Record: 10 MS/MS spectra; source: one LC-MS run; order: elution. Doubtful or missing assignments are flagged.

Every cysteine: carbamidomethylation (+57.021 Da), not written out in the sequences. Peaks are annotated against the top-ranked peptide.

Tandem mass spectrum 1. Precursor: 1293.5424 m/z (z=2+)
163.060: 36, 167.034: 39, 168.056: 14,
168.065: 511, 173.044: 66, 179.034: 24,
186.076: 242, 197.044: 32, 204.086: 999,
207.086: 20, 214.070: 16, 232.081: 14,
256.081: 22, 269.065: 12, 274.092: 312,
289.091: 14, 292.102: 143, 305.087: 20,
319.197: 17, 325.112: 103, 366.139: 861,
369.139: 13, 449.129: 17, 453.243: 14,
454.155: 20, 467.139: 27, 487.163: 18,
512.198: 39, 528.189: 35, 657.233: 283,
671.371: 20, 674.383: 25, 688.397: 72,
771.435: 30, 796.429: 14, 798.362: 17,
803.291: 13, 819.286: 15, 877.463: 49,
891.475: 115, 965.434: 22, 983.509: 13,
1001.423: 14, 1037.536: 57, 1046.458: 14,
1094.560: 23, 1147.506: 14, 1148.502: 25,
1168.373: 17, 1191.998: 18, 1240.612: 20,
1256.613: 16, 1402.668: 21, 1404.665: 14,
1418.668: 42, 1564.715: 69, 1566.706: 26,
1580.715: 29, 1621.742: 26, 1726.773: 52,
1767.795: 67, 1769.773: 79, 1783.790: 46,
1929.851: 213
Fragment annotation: none
Hits: unidentified

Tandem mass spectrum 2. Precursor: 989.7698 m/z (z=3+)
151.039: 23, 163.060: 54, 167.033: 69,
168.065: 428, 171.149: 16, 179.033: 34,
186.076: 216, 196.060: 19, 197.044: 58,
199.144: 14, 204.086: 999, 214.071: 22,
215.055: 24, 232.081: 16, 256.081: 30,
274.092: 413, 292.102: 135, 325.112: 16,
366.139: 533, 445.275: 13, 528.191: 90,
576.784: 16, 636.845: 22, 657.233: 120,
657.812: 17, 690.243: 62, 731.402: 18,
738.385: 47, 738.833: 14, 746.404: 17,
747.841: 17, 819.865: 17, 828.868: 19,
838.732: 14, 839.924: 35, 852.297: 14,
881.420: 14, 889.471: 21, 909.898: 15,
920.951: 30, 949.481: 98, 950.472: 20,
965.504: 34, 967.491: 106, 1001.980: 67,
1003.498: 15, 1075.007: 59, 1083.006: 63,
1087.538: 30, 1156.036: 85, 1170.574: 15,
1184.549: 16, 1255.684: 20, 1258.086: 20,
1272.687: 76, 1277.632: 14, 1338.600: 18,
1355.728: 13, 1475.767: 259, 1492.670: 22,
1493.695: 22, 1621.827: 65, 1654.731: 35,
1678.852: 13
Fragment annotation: 445.28 (y4); 731.40 (y7 +GTQ); 889.47 (y9 +GT); 199.14 (b2 +VV); 171.15 (a2); 168.07 (HexNAc-2H2O oxonium); 186.08 (HexNAc-H2O oxonium); 204.09 (HexNAc oxonium); 274.09 (NeuAc-H2O oxonium); 292.10 (NeuAc oxonium); 366.14 (HexHexNAc oxonium); 528.19 (Hex2HexNAc oxonium); 636.85 (Y0(2+)); 657.23 (HexHexNAcNeuAc oxonium); 738.39 (Y1(2+)); 839.92 (Y2(2+)); 920.95 (Y3(2+)); 1001.98 (Y4(2+)); 1083.01 (Y5(2+)); 1272.69 (Y0); 1475.77 (Y1); 1621.83 (Y1+Fuc); 1678.85 (Y2)
Hits:
#1 VVAN(+1694.60)GTGTQGQLK: strong
Mods: an N-glycan of composition HexNAc3Hex4Fuc1NeuAc1 on N4

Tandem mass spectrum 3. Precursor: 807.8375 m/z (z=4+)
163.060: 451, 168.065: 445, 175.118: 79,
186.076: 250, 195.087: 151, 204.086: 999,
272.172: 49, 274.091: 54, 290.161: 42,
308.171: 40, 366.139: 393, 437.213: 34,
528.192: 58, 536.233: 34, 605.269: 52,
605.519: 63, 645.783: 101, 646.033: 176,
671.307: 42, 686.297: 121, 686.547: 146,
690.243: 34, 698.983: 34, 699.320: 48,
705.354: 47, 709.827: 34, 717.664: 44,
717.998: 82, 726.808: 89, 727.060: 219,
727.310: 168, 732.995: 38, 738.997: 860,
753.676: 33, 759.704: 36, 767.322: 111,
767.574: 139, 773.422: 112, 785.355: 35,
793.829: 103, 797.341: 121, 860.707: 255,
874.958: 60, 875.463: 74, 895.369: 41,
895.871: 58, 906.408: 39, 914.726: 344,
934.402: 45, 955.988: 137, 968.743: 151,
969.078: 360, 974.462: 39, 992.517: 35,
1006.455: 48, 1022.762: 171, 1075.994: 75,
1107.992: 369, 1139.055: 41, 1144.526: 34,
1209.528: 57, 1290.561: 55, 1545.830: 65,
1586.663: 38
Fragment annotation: 175.12 (y1 +R); 195.09 (b2 +HG); 308.17 (b3 +L); 437.21 (b4 +E); 797.34 (b8); 934.40 (b9 +H); 536.23 (b10(2+) +H); 290.16 (b3-H2O); 686.30 (b13-H2O(2+)); 906.41 (a9); 168.07 (HexNAc-2H2O oxonium); 186.08 (HexNAc-H2O oxonium); 204.09 (HexNAc oxonium); 366.14 (HexHexNAc oxonium); 528.19 (Hex2HexNAc oxonium); 605.27 (Y2(4+)); 645.78 (Y3(4+)); 671.31 (Y0(3+)); 726.81 (Y5(4+)); 739.00 (Y1(3+)); 860.71 (Y3(3+)); 914.73 (Y4(3+)); 968.74 (Y5(3+)); 1006.46 (Y0(2+)); 1107.99 (Y1(2+)); 1209.53 (Y2(2+)); 1290.56 (Y3(2+)); 605.52 (Y2(4+)+i); 646.03 (Y3(4+)+i); 727.06 (Y5(4+)+i); 727.31 (Y5(4+)+2i); 969.08 (Y5(3+)+i)
Hits:
#1 HGLESASDHHGN(+1216.42)FSITM(+15.99)R: strong
Mods: an N-glycan of composition HexNAc2Hex5 on N12 and oxidation on M17

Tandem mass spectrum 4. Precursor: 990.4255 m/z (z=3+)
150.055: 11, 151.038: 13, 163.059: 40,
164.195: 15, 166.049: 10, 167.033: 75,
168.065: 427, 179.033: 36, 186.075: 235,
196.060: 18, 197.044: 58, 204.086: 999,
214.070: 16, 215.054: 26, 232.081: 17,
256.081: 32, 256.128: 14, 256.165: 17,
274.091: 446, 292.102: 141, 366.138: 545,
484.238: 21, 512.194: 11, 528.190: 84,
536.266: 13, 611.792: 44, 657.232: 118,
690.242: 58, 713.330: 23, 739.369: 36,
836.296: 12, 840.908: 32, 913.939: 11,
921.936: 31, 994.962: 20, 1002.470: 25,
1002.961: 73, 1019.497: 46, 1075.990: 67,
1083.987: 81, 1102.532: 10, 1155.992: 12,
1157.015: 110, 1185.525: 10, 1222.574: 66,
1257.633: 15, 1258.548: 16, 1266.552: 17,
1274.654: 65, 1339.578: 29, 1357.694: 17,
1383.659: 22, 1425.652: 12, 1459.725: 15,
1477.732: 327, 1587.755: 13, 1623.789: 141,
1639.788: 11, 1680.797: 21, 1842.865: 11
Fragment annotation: none
Hits: unidentified

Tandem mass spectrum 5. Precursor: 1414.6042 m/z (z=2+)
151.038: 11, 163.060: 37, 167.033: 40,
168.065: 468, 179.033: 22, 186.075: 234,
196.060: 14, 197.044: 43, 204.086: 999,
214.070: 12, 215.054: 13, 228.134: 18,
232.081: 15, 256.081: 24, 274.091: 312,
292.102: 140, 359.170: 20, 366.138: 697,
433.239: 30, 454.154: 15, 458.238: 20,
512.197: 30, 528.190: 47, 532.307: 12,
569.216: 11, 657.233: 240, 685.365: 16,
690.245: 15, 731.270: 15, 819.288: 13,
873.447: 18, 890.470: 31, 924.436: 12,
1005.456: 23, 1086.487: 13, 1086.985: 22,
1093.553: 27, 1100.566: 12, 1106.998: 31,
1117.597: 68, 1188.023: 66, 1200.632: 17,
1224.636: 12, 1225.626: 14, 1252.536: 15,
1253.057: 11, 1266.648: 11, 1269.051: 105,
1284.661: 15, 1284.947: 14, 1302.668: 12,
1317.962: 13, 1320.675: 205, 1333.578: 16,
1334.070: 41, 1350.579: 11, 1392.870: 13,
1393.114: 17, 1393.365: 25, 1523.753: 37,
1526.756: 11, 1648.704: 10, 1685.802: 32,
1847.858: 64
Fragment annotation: 433.24 (y4); 532.31 (y5 +V); 890.47 (y8 +PFN); 228.13 (b2 +VQ); 685.37 (b6); 873.45 (y8-NH3); 168.07 (HexNAc-2H2O oxonium); 186.08 (HexNAc-H2O oxonium); 204.09 (HexNAc oxonium); 274.09 (NeuAc-H2O oxonium); 292.10 (NeuAc oxonium); 366.14 (HexHexNAc oxonium); 528.19 (Hex2HexNAc oxonium); 657.23 (HexHexNAcNeuAc oxonium); 924.44 (Y4(2+)); 1005.46 (Y5(2+)); 1117.60 (Y0); 1320.68 (Y1); 1523.75 (Y2); 1685.80 (Y3); 1847.86 (Y4); 359.17 (int PFN); 458.24 (int PFNV)
Hits:
#1 VQPFNVTQGK, glycosylated (about 1711 Da of glycan, composition uncertain): strong

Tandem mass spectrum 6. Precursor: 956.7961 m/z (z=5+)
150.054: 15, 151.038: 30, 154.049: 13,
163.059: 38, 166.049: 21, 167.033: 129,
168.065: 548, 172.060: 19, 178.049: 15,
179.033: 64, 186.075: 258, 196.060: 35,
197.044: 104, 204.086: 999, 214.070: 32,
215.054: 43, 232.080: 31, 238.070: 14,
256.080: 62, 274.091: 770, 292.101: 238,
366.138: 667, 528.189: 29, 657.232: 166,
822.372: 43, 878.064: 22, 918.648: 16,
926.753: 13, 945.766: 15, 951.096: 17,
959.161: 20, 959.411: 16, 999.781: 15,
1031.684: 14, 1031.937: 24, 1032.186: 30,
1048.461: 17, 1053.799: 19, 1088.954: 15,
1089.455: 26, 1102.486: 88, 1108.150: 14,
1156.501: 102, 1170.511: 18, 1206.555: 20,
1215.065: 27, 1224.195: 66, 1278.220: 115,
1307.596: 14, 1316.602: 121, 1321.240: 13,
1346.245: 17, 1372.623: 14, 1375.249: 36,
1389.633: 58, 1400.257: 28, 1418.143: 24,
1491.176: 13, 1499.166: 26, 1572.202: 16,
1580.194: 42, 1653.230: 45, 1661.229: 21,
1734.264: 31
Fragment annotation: none
Hits: no peptide assigned

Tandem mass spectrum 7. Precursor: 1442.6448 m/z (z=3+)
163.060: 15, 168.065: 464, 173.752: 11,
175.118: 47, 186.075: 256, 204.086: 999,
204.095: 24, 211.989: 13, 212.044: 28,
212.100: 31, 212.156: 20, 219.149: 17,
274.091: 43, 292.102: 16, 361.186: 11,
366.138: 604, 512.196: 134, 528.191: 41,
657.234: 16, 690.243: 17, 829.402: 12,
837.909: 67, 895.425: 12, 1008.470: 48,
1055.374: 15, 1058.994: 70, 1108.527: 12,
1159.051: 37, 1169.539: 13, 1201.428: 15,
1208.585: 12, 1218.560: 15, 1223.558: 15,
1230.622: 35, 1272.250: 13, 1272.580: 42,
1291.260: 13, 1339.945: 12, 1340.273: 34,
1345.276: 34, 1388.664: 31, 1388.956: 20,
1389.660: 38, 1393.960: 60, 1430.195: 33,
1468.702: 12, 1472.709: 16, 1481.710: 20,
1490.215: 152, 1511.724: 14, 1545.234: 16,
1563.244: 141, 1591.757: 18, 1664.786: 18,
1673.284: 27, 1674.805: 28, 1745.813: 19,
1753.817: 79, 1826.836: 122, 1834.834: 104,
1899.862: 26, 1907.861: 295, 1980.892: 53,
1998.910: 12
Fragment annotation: 175.12 (y1 +R); 1674.81 (y14); 837.91 (y14(2+)); 895.43 (y15(2+) +D); 1008.47 (y17(2+) +PE); 1058.99 (y18(2+) +T); 1108.53 (y19(2+) +V); 1159.05 (y20(2+) +T); 1208.59 (y21(2+) +V); 361.19 (b3 +FVN); 829.40 (y14-NH3(2+)); 1998.91 (y17-NH3); 219.15 (a2); 168.07 (HexNAc-2H2O oxonium); 186.08 (HexNAc-H2O oxonium); 204.09 (HexNAc oxonium); 366.14 (HexHexNAc oxonium); 512.20 (HexHexNAcFuc oxonium); 528.19 (Hex2HexNAc oxonium); 1169.54 (Y4(3+)); 1223.56 (Y5(3+)); 1388.66 (Y0(2+)); 1490.22 (Y1(2+)); 1563.24 (Y1+Fuc(2+)); 1591.76 (Y2(2+)); 1664.79 (Y2+Fuc(2+)); 1753.82 (Y4(2+)); 1834.83 (Y5(2+)); 212.10 (int PN)
Hits:
#1 FVNVTVTPEDQCRPNNVCTGVLTR, glycosylated (about 1550 Da of glycan, composition uncertain): strong

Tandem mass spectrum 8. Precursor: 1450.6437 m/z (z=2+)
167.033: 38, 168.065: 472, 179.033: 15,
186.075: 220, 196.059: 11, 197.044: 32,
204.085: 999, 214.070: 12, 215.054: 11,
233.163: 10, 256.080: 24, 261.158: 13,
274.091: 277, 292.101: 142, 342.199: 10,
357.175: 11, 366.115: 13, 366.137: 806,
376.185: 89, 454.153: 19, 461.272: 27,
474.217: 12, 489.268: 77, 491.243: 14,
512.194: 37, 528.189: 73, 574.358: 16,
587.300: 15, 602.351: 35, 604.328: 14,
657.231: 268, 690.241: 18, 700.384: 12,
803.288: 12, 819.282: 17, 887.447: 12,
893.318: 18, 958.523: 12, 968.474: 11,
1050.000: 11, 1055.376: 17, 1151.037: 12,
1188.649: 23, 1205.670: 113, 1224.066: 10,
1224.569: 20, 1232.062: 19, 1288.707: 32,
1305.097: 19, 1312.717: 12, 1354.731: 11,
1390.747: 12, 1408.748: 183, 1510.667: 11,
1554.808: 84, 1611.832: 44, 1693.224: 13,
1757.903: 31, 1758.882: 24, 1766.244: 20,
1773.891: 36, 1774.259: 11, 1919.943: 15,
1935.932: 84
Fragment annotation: 491.24 (y4); 604.33 (y5 +L); 376.19 (b3 +LDF); 489.27 (b4 +I); 602.35 (b5 +I); 958.52 (b8 +LNE); 474.22 (y4-NH3); 587.30 (y5-NH3); 700.38 (y6-NH3); 461.27 (a4); 574.36 (a5); 168.07 (HexNAc-2H2O oxonium); 186.08 (HexNAc-H2O oxonium); 204.09 (HexNAc oxonium); 274.09 (NeuAc-H2O oxonium); 292.10 (NeuAc oxonium); 366.14 (HexHexNAc oxonium); 512.19 (HexHexNAcFuc oxonium); 528.19 (Hex2HexNAc oxonium); 657.23 (HexHexNAcNeuAc oxonium); 887.45 (Y3(2+)); 968.47 (Y4(2+)); 1205.67 (Y0); 1408.75 (Y1); 1554.81 (Y1+Fuc); 1611.83 (Y2); 1773.89 (Y3); 1935.93 (Y4); 233.16 (int FI-CO); 261.16 (int FI); 357.18 (int LNE)
Hits:
#1 LDFIILN(+1694.60)ETK: strong
Mods: an N-glycan of composition HexNAc3Hex4Fuc1NeuAc1 on N7

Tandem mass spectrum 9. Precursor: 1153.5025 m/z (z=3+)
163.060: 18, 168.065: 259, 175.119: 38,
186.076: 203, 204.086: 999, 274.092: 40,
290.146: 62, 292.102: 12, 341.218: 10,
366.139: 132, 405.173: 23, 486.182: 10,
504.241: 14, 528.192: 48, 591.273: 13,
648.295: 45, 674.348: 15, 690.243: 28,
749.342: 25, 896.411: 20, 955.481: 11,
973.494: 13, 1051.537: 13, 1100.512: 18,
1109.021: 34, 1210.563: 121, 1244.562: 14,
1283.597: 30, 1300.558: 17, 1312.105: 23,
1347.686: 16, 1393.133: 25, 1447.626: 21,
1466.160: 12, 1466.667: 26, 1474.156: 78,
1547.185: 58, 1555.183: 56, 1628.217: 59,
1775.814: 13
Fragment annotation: 175.12 (y1 +R); 290.15 (y2 +D); 405.17 (y3 +D); 504.24 (y4 +V); 591.27 (y5 +S); 648.30 (y6 +G); 749.34 (y7 +T); 896.41 (y8 +F); 1244.56 (y11 +FSN); 973.49 (b11); 955.48 (b11-H2O); 168.07 (HexNAc-2H2O oxonium); 186.08 (HexNAc-H2O oxonium); 204.09 (HexNAc oxonium); 366.14 (HexHexNAc oxonium); 528.19 (Hex2HexNAc oxonium); 1109.02 (Y0(2+)); 1210.56 (Y1(2+)); 1283.60 (Y1+Fuc(2+)); 1312.11 (Y2(2+)); 1393.13 (Y3(2+)); 1474.16 (Y4(2+)); 1555.18 (Y5(2+))
Hits:
#1 SLGSGGSVSQLFSNFTGSVDDR carrying about 1241 Da of N-glycan of unsettled composition: strong

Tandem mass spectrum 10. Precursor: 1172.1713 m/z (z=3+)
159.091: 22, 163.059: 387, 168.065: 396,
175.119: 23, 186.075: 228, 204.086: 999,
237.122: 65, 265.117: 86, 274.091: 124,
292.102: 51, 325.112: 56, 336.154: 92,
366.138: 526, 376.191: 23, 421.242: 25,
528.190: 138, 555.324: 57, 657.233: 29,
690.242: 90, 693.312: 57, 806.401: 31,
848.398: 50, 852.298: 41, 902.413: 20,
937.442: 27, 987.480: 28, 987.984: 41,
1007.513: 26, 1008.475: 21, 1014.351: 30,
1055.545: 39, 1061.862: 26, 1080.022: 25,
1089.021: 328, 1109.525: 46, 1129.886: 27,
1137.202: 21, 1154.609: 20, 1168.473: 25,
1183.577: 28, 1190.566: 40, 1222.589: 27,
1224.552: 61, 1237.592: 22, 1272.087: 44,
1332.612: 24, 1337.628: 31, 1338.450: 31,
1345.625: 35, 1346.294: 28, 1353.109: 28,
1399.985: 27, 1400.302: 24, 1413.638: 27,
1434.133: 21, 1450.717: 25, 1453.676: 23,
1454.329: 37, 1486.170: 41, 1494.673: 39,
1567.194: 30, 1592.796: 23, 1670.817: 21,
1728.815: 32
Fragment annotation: 175.12 (y1 +R); 376.19 (y3 +NS); 265.12 (b2 +TY); 336.15 (b3 +A); 1345.63 (y12-NH3); 1222.59 (b11-H2O); 237.12 (a2); 168.07 (HexNAc-2H2O oxonium); 186.08 (HexNAc-H2O oxonium); 204.09 (HexNAc oxonium); 366.14 (HexHexNAc oxonium); 528.19 (Hex2HexNAc oxonium); 987.48 (Y0(2+)); 1089.02 (Y1(2+)); 1190.57 (Y2(2+)); 987.98 (Y0(2+)+i)
Hits:
#1 TYAIYDLLDTAMINNSR with an N-glycan of about 1541 Da, composition not settled: strong

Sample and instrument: Digestion was done with trypsin. Method used for fragmentation: HCD.